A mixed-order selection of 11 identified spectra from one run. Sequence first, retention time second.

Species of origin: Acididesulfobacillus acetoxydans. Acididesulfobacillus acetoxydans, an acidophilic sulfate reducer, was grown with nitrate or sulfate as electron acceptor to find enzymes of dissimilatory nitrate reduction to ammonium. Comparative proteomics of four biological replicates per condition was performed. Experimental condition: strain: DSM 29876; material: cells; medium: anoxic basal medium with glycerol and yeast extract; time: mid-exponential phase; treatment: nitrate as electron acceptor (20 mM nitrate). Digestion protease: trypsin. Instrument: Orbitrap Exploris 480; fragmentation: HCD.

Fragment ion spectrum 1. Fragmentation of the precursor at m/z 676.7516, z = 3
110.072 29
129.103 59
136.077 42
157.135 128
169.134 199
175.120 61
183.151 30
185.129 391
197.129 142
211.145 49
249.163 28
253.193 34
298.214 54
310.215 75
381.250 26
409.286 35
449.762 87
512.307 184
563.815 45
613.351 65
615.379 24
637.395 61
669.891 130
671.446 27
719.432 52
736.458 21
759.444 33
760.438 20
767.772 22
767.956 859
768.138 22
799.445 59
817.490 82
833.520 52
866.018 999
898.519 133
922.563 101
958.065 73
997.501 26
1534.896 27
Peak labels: 175.120 = y(1), 799.445 = y(6), 898.519 = y(7), 449.762 = y(7)²⁺, 563.815 = y(9)²⁺, 613.351 = y(10)²⁺, 669.891 = y(11)²⁺, 719.432 = y(12)²⁺, 1534.896 = y(13), 767.956 = y(13)²⁺, 817.490 = y(14)²⁺, 866.018 = y(15)²⁺, 922.563 = y(16)²⁺, 615.379 = y(16)³⁺, 185.129 = b(2), 298.214 = b(3), 759.444 = y(13)-NH3²⁺, 157.135 = a(2), 169.134 = int(PV-CO), 183.151 = int(LP-CO), 197.129 = int(PV), 211.145 = int(LP), 310.215 = int(LPV), 381.250 = int(ALPV), 409.286 = int(VPVL), 637.395 = int(PVLVLD)
Rank 1: IALPVPVLVLDVPEEIRR
Reliability: 99%
tR = 42.9 min

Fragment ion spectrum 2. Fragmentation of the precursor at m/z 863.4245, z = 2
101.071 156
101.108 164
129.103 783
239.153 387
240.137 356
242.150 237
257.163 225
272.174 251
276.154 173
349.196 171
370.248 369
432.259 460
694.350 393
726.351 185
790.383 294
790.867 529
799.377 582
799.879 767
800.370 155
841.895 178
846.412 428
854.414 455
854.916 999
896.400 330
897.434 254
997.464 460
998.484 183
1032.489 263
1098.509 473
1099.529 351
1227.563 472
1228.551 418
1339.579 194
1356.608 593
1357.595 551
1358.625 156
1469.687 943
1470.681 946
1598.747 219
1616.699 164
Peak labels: 276.154 = y(2), 432.259 = y(3), 694.350 = y(5), 896.400 = y(7), 997.464 = y(8), 1098.509 = y(9), 1227.563 = y(10), 1356.608 = y(11), 1469.687 = y(12), 799.377 = y(13)²⁺, 257.163 = b(2), 370.248 = b(3), 1032.489 = b(9), 790.383 = b(13)²⁺, 129.103 = y(1)-H2O, 1339.579 = y(11)-NH3, 726.351 = y(12)-H2O²⁺, 790.867 = y(13)-NH3²⁺, 239.153 = b(2)-H2O, 240.137 = b(2)-NH3, 101.108 = a(1), 854.414 = p-H2O²⁺, 854.916 = p-NH3²⁺, 242.150 = int(QI), 101.071 = Imm-Q, 799.879 = y(13)²⁺ M+1, 1470.681 = y(12) M+1
Rank 1: KQIEETTSDFDREK
Reliability: 99%
tR = 9.2 min

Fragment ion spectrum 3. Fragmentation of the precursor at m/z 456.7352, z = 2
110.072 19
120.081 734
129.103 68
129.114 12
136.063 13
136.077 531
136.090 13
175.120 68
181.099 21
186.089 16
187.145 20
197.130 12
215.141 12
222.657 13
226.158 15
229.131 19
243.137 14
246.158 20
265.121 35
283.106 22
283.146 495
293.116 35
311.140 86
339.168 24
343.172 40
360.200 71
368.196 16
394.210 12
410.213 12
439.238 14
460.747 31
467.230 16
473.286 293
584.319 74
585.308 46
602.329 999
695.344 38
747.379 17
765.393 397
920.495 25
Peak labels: 175.120 = y(1), 246.158 = y(2), 360.200 = y(3), 473.286 = y(4), 602.329 = y(5), 765.393 = y(6), 311.140 = b(2), 229.131 = y(2)-NH3, 343.172 = y(3)-NH3, 584.319 = y(5)-H2O, 585.308 = y(5)-NH3, 747.379 = y(6)-H2O, 283.146 = a(2), 186.089 = int(NA), 215.141 = int(EL-CO), 243.137 = int(EL), 265.121 = int(YE-CO), 293.116 = int(YE), 120.081 = Imm-F, 129.114 = Imm-R, 136.077 = Imm-Y
Rank 1: FYELNAR
Reliability: 99%
tR = 17.2 min

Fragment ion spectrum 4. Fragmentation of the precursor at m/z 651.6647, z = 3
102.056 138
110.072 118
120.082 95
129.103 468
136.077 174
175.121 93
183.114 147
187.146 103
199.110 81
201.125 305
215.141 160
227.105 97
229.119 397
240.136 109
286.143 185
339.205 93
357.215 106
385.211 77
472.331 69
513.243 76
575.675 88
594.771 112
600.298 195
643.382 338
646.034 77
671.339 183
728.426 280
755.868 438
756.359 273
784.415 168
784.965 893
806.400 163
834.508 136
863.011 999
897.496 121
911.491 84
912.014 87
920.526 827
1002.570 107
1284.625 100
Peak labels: 600.298 = y(5), 671.339 = y(6), 784.415 = y(7), 897.496 = y(8), 1284.625 = y(11), 755.868 = y(13)²⁺, 806.400 = y(14)²⁺, 229.119 = b(2), 129.103 = y(1)-H2O, 201.125 = a(2), 102.056 = Imm-E, 110.072 = Imm-H
Rank 1: LDITPEEEELLAGMHQK
Reliability: 99%
tR = 31.6 min

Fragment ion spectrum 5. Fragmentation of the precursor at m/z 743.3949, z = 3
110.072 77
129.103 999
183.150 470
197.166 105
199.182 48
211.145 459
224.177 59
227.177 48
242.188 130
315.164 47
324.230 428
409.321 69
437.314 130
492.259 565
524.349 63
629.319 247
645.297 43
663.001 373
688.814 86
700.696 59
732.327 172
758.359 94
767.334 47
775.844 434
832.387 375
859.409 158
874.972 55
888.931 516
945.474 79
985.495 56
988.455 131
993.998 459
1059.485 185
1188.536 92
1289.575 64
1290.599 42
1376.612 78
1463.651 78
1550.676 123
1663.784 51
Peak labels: 492.259 = y(4), 629.319 = y(5), 315.164 = y(5)²⁺, 758.359 = y(6), 859.409 = y(7), 988.455 = y(8), 1059.485 = y(9), 1188.536 = y(10), 1289.575 = y(11), 645.297 = y(11)²⁺, 1376.612 = y(12), 688.814 = y(12)²⁺, 1463.651 = y(13), 732.327 = y(13)²⁺, 1550.676 = y(14), 775.844 = y(14)²⁺, 1663.784 = y(15), 832.387 = y(15)²⁺, 888.931 = y(16)²⁺, 945.474 = y(17)²⁺, 993.998 = y(18)²⁺, 663.001 = y(18)³⁺, 700.696 = y(19)³⁺, 242.188 = b(2), 767.334 = y(14)-NH3²⁺, 985.495 = y(18)-NH3²⁺, 224.177 = b(2)-H2O, 183.150 = int(IP-CO), 199.182 = int(IL-CO), 211.145 = int(IP), 227.177 = int(IL), 324.230 = int(IPI), 437.314 = int(IPIL), 524.349 = int(PILLS), 110.072 = Imm-H
Rank 1: KIPILLSSSTEAETEHPYGR
Reliability: 99%
tR = 22.2 min

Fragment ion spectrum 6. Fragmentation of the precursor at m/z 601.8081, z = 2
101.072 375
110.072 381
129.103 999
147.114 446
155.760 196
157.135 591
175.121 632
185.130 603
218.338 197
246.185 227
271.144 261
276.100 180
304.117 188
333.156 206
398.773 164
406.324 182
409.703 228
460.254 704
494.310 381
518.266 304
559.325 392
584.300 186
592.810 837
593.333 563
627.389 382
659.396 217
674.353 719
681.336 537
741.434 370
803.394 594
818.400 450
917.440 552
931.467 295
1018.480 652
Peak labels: 147.114 = y(1), 460.254 = y(5), 559.325 = y(6), 674.353 = y(7), 803.394 = y(8), 917.440 = y(9), 1018.480 = y(10), 185.130 = b(2), 129.103 = y(1)-H2O, 157.135 = a(2), 592.810 = p-H2O²⁺, 271.144 = int(VGN)
Rank 1: LATNEDVGNAAK
Reliability: 99%
tR = 7.8 min

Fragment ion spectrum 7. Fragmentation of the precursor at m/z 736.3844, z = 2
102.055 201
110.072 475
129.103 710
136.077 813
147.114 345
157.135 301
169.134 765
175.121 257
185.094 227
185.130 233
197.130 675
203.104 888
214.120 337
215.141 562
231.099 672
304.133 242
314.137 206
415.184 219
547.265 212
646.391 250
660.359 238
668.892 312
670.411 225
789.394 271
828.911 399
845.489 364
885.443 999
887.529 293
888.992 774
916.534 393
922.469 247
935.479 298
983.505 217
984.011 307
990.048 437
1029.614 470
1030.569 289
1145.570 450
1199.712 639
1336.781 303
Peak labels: 175.121 = y(1), 547.265 = y(4), 660.359 = y(5), 789.394 = y(6), 1145.570 = y(9), 214.120 = b(3), 885.443 = y(7)-NH3, 102.055 = Imm-E
Rank 1: AAAIDQLEIWGER
Reliability: 99%
Probable second peptide in the scan: TETTPDDIHGILAAQGILTSR/3 at m/z 737.06, with 231.099 = b(2), 646.391 = y(6), 845.489 = y(8), 916.534 = y(9), 1029.614 = y(10), 1336.781 = y(13)
tR = 32.5 min

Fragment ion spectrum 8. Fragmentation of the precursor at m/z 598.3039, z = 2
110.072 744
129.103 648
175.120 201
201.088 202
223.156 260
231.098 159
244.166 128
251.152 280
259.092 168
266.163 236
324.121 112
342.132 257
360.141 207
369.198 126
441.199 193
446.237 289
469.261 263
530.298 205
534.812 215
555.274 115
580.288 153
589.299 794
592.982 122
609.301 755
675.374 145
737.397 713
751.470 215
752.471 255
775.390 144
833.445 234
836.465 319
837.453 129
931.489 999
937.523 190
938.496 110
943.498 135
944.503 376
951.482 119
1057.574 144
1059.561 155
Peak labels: 175.120 = y(1), 446.237 = y(4), 609.301 = y(5), 737.397 = y(6), 369.198 = y(6)²⁺, 836.465 = y(7), 469.261 = y(8)²⁺, 259.092 = b(2), 360.141 = b(3), 342.132 = b(3)-H2O, 441.199 = b(4)-H2O, 231.098 = a(2), 589.299 = p-H2O²⁺, 201.088 = int(AE)
Rank 1: EETVKYAAER
Reliability: 99%
tR = 7.2 min

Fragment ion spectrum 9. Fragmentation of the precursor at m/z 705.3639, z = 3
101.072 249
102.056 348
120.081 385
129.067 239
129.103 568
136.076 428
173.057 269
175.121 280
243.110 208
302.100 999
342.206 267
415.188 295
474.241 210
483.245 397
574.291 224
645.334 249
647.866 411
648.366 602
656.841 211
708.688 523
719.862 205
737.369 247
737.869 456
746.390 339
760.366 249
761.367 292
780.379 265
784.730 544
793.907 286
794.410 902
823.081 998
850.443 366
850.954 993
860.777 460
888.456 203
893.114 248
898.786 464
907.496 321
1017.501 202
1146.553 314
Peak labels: 175.121 = y(1), 574.291 = y(5), 645.334 = y(6), 760.366 = y(7), 888.456 = y(8), 1017.501 = y(9), 1146.553 = y(10), 737.369 = y(13)²⁺, 793.907 = y(14)²⁺, 850.443 = y(15)²⁺, 173.057 = b(2), 302.100 = b(3), 415.188 = b(4), 342.206 = int(LLD), 101.072 = Imm-Q, 102.056 = Imm-E
Rank 1: DGEILLDIVEEKDASPSQR
Reliability: 99%
tR = 33.2 min

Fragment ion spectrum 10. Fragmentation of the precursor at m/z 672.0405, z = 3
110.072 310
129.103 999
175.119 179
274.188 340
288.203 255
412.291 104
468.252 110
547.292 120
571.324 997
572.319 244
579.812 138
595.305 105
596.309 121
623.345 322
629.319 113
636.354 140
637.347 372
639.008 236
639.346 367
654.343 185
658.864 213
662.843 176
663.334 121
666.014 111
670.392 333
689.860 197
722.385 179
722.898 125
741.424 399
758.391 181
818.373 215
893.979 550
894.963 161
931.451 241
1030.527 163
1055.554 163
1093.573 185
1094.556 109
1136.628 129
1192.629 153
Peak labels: 175.119 = y(1), 274.188 = y(2), 571.324 = y(5), 670.392 = y(6), 741.424 = y(7), 468.252 = y(9)²⁺, 1093.573 = y(11), 547.292 = y(11)²⁺, 1192.629 = y(12), 689.860 = y(13)²⁺, 758.391 = y(14)²⁺, 893.979 = y(17)²⁺, 1136.628 = b(11), 637.347 = b(12)²⁺, 722.385 = b(14)²⁺, 110.072 = Imm-H
Rank 1: VKGTLHWVSAGHAVPAEVR
Reliability: 99%
tR = 17.9 min

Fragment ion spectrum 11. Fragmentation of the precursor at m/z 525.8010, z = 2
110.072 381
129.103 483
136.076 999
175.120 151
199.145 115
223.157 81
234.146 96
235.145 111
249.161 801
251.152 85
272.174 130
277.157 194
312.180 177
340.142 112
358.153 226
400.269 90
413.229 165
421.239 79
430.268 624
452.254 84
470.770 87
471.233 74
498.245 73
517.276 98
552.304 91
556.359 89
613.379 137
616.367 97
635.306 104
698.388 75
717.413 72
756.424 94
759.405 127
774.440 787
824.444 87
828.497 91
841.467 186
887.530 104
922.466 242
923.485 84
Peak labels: 234.146 = y(2), 430.268 = y(4), 616.367 = y(6), 717.413 = y(7), 774.440 = y(8), 887.530 = y(9), 277.157 = b(2), 129.103 = y(1)-H2O, 756.424 = y(8)-H2O, 249.161 = a(2), 517.276 = p-NH3²⁺, 136.076 = Imm-Y
Rank 1: YLGTSVPVSK
Reliability: 99%
Probable second peptide in the scan: GYHLYVGGNGGVKPR/3 at m/z 525.28, with 175.120 = y(1), 272.174 = y(2), 358.153 = b(3), 400.269 = y(3), 556.359 = y(5), 613.379 = y(6), 841.467 = y(9)
tR = 14.2 min